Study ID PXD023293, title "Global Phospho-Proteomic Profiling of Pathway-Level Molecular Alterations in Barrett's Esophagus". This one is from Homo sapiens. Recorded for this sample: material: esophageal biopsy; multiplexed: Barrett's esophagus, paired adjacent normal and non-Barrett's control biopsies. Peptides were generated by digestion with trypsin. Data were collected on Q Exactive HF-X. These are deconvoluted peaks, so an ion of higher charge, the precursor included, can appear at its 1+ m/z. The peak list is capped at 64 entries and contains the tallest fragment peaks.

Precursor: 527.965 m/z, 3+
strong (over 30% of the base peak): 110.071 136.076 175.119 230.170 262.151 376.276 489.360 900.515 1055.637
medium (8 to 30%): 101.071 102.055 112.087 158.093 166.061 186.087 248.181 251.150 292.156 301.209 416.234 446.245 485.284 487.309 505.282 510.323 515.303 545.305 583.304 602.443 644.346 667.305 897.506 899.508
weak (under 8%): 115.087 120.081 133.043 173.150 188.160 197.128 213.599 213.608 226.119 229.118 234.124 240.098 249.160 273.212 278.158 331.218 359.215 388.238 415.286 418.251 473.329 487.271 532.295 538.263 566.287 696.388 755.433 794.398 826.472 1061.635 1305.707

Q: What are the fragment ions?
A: 101.07 = Q immonium | 102.06 = E immonium | 110.07 = H immonium | 230.17 = cleaved tag | 251.15 = b2 | 376.28 = y1 | 489.36 = y2 | 538.26 = b5 | 602.44 = y3 | 667.31 = b6

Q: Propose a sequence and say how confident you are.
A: IHGTEEGQQILK(+229.16)
Match confidence: 0.99
Other candidates: none close

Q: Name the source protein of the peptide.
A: Nuclear mitotic apparatus protein 1 (NUMA1, Q14980), residues 43 to 54.

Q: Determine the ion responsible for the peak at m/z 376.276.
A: The peak at m/z 376.276 is the ion y1, which here means the last residue (K), charge 1+.

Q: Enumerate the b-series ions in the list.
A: b2, b5 and b6.